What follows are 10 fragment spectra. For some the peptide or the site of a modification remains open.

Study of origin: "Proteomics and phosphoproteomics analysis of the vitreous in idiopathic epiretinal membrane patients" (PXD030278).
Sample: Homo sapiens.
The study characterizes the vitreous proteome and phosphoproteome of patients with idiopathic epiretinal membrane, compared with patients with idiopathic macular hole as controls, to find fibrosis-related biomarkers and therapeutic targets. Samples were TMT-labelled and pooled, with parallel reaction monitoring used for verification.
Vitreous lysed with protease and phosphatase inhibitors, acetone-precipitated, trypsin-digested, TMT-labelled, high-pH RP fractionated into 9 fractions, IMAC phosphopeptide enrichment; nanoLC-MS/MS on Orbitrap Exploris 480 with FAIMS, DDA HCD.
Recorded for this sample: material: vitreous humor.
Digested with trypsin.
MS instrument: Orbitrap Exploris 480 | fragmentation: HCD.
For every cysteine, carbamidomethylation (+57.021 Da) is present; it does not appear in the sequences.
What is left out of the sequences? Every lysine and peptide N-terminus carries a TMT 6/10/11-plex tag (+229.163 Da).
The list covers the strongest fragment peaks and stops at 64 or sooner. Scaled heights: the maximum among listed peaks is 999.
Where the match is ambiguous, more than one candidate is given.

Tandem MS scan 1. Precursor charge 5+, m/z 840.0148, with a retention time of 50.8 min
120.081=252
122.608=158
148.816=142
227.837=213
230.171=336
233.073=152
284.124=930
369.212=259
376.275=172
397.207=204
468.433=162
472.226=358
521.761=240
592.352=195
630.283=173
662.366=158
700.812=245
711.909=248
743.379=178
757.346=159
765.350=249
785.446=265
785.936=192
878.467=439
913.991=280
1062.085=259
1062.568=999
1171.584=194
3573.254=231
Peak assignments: 376.275 is y1 | 662.366 is y7^2+ | 711.909 is y8^2+ | 785.446 is y9^2+ | 878.467 is y11^2+ | 913.991 is y12^2+ | 1062.568 is y15^2+ | 630.283 is b3 | 743.379 is b4 | 472.226 is b6^2+ | 521.761 is b7^2+ | 1171.584 is b8 | 700.812 is b10^2+ | 765.350 is b11^2+ | 284.124 is int. PAD | 369.212 is int. PSLA | 397.207 is int. PADL | 120.081 is imm(F) | 230.171 is cleaved tag
Proposed sequence: SH[+15.9949]CIAEVENDEM[+15.9949]PADLPSLAADFVESKDVCK, 25%; alternatively SH[+15.9949]CIAEVENDEMP[+15.9949]ADLPSLAADFVESKDVCK, 10%

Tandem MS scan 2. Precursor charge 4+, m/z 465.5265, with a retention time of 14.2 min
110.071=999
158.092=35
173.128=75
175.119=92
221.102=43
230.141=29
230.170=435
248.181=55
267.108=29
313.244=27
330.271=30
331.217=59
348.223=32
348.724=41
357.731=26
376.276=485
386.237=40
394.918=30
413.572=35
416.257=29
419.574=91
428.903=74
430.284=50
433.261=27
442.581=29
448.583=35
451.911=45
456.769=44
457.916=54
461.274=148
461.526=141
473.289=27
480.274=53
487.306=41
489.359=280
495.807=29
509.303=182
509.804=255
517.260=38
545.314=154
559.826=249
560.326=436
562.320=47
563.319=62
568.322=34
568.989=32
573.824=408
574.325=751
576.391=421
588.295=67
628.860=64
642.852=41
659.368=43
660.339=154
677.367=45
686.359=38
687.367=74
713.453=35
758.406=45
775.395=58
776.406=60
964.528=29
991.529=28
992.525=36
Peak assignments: 376.276 is y1 | 489.359 is y2 | 576.391 is y3 | 713.453 is y4 | 331.217 is b1 | 430.284 is b2 | 545.314 is b3 | 660.339 is b4 | 509.303 is b5^2+ | 573.824 is b6^2+ | 348.223 is y4-H2O^2+ | 461.274 is prec-NH3^4+ | 267.108 is int. EH | 473.289 is int. DK | 487.306 is int. KE | 110.071 is imm(H) | 230.170 is cleaved tag | 461.526 is prec-NH3^4+ isotope
Proposed sequence: TVDDKEHSIK, 99%

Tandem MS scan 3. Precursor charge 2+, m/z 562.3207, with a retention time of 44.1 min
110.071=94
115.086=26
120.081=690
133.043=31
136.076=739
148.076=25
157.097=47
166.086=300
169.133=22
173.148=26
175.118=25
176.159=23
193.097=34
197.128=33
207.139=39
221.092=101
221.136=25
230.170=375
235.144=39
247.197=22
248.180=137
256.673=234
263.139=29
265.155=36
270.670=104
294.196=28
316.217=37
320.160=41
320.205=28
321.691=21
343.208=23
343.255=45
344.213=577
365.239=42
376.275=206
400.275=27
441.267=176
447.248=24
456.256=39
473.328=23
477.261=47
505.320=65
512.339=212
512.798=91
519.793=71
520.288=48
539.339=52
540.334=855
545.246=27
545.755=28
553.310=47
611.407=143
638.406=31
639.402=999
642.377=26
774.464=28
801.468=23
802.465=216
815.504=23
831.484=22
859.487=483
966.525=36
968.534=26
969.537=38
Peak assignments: 166.086 is y1 | 265.155 is y2 | 344.213 is b1 | 441.267 is b2 | 540.334 is b3 | 639.402 is b4 | 802.465 is b5 | 859.487 is b6 | 148.076 is y1-H2O | 316.217 is a1 | 512.339 is a3 | 611.407 is a4 | 553.310 is prec-H2O^2+ | 157.097 is int. GV | 169.133 is int. PV-CO | 193.097 is int. YG-CO | 197.128 is int. PV | 221.092 is int. YG | 235.144 is int. VY-CO | 263.139 is int. VY | 320.160 is int. VYG | 120.081 is imm(F) | 136.076 is imm(Y) | 230.170 is cleaved tag
Proposed sequence: NPVVYGVF, 99%

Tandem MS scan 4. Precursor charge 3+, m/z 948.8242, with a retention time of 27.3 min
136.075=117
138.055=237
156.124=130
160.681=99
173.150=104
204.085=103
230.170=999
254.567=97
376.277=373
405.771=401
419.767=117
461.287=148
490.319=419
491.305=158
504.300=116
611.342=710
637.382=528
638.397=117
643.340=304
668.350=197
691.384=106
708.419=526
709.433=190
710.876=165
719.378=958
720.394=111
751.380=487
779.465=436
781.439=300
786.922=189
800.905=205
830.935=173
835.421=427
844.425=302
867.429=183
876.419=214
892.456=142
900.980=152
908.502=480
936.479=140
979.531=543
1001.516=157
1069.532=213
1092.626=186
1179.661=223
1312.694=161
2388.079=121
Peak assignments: 376.277 is y1 | 490.319 is y2 | 637.382 is y3 | 708.419 is y4 | 779.465 is y5 | 908.502 is y6 | 979.531 is y7 | 1092.626 is y8 | 1179.661 is y9 | 419.767 is b3^2+ | 643.340 is b7^2+ | 751.380 is b9^2+ | 876.419 is b11^2+ | 867.429 is b11-H2O^2+ | 136.075 is imm(Y) | 230.170 is cleaved tag
Proposed sequence: NKHM[+15.9949]NADTDYSIAEAAFNK via the M+1 peak, 98%

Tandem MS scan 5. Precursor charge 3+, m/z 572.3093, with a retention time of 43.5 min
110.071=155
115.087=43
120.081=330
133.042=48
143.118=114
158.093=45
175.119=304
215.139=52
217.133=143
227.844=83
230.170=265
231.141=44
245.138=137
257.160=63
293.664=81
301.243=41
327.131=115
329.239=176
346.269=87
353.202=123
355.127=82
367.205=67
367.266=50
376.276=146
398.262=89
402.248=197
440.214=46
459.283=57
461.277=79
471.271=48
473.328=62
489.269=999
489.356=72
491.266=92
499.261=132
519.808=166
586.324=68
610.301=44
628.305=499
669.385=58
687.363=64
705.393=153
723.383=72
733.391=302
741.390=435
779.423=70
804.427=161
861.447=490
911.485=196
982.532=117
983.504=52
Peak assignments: 175.119 is y1 | 402.248 is y4 | 499.261 is y5 | 628.305 is y6 | 741.390 is y7 | 982.532 is y10 | 329.239 is b1 | 489.269 is b2 | 586.324 is b3 | 733.391 is b4 | 804.427 is b5 | 861.447 is b6 | 158.093 is y1-NH3 | 257.160 is y2-NH3 | 610.301 is y6-H2O | 723.383 is y7-H2O | 301.243 is a1 | 461.277 is a2 | 705.393 is a4 | 355.127 is int. EN[-17.0265]GA | 120.081 is imm(F) | 133.042 is imm(C(cam)) | 230.170 is cleaved tag
Proposed sequence: VCPFAGILEN[-17.0265]GAVR, 75%

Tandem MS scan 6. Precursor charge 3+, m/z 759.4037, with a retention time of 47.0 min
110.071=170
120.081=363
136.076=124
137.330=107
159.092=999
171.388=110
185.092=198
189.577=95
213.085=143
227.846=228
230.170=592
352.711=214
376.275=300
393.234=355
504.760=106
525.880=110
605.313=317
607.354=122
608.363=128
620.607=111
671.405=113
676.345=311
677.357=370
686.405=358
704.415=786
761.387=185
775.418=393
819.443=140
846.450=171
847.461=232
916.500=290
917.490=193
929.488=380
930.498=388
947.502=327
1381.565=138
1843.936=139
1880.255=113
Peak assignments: 376.275 is y1 | 704.415 is y4 | 352.711 is y4^2+ | 819.443 is y5 | 916.500 is y6 | 393.234 is b1 | 605.313 is b3 | 676.345 is b4 | 775.418 is b5 | 846.450 is b6 | 947.502 is b7 | 686.405 is y4-H2O | 929.488 is b7-H2O | 185.092 is int. PD-CO | 213.085 is int. PD | 136.076 is imm(Y) | 159.092 is imm(W) | 230.170 is cleaved tag | 930.498 is b7-H2O isotope
Proposed sequence: YPDAVATWLNPDP[+15.9949]SQK, 55%

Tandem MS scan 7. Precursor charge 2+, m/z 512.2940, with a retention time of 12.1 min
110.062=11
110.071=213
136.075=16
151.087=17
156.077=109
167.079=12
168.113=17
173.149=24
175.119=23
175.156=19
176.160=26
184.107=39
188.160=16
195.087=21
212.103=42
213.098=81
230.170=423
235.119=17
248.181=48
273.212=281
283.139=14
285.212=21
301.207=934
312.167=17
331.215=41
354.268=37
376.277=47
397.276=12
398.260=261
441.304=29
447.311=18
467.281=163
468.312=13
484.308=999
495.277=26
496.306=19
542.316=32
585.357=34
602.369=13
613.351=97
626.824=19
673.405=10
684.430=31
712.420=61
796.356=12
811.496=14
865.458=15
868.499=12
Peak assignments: 156.077 is y1 | 213.098 is y2 | 312.167 is y3 | 331.215 is b1 | 542.316 is b3 | 613.351 is b4 | 712.420 is b5 | 195.087 is y2-H2O | 585.357 is a4 | 110.071 is imm(H) | 230.170 is cleaved tag
Proposed sequence: TPNAVVGH, 90%

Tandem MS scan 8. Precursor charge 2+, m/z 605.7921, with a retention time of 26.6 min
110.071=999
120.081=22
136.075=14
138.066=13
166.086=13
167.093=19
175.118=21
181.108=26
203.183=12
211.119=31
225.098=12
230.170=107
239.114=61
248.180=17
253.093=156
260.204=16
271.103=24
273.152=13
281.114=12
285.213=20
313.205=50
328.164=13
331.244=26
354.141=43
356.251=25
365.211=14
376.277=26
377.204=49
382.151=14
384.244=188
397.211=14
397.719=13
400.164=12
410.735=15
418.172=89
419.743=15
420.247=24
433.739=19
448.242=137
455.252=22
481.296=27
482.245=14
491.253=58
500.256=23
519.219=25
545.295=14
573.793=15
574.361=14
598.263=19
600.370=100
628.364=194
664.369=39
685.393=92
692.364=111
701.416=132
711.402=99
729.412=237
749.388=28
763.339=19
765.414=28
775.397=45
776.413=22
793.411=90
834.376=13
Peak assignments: 166.086 is y1 | 281.114 is y2 | 418.172 is y3 | 519.219 is y4 | 763.339 is y6 | 834.376 is y7 | 377.204 is b1 | 448.242 is b2 | 545.295 is b3 | 692.364 is b4 | 793.411 is b5 | 400.164 is y3-H2O | 384.244 is b2-CH4SO | 481.296 is b3-CH4SO | 628.364 is b4-CH4SO | 729.412 is b5-CH4SO | 775.397 is b5-H2O | 420.247 is a2 | 664.369 is a4 | 765.414 is a5 | 573.793 is prec-CH4SO^2+ | 211.119 is int. TH-CO | 225.098 is int. HD-CO | 239.114 is int. TH | 253.093 is int. HD | 354.141 is int. THD | 598.263 is int. PFTHD | 110.071 is imm(H) | 120.081 is imm(F) | 230.170 is cleaved tag
Proposed sequence: M[+15.9949]APFTHDF, 99%

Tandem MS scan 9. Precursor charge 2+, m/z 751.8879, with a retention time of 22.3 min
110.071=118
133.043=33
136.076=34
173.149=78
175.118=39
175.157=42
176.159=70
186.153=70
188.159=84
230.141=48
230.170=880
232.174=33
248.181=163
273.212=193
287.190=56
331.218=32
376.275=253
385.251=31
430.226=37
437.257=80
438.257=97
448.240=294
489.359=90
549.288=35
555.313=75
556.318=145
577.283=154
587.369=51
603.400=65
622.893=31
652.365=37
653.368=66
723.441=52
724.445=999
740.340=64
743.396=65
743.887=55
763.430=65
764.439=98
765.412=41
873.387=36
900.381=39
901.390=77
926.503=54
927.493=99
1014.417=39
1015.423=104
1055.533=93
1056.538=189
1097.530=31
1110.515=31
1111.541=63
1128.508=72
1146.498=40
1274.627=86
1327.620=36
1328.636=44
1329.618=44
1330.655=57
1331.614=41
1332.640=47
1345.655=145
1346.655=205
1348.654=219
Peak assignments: 376.275 is y1 | 489.359 is y2 | 603.400 is y3 | 763.430 is y4 | 926.503 is y5 | 1055.533 is y6 | 448.240 is b1 | 577.283 is b2 | 740.340 is b3 | 900.381 is b4 | 1014.417 is b5 | 549.288 is a2 | 133.043 is imm(C(cam)) | 136.076 is imm(Y) | 230.170 is cleaved tag
Proposed sequence: W[+31.9898]EYCNLK, 90%

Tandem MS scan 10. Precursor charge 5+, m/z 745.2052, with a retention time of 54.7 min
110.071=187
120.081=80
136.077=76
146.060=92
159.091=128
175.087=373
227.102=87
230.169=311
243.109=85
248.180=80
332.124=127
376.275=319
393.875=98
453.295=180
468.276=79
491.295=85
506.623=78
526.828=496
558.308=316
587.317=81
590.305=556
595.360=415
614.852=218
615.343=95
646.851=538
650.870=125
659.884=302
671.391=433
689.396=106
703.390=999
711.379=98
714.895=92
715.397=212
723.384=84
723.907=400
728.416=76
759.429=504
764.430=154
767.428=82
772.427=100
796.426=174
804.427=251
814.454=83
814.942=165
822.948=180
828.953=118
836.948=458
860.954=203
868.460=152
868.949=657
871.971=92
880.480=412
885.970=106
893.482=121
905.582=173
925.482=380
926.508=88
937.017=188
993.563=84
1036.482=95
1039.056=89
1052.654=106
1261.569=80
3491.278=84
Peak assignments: 376.275 is y1 | 491.295 is y2 | 905.582 is y4 | 453.295 is y4^2+ | 1052.654 is y5 | 526.828 is y5^2+ | 595.360 is y6^2+ | 659.884 is y7^2+ | 723.907 is y8^2+ | 759.429 is y9^2+ | 506.623 is y9^3+ | 880.480 is y11^2+ | 587.317 is y11^3+ | 937.017 is y12^2+ | 993.563 is y13^2+ | 468.276 is b5^2+ | 590.305 is b7^2+ | 646.851 is b8^2+ | 703.390 is b9^2+ | 804.427 is b10^2+ | 868.949 is b11^2+ | 925.482 is b12^2+ | 1039.056 is b14^2+ | 650.870 is y7-H2O^2+ | 714.895 is y8-H2O^2+ | 715.397 is y8-NH3^2+ | 814.454 is y10-H2O^2+ | 814.942 is y10-NH3^2+ | 871.971 is y11-NH3^2+ | 243.109 is int. NQ | 332.124 is int. W[+15.9949]E | 110.071 is imm(H) | 120.081 is imm(F) | 159.091 is imm(W) | 230.169 is cleaved tag
Proposed sequence: SM[+15.9949]GGKEDLIW[+15.9949]ELLNQAQEHFGKDK, 75%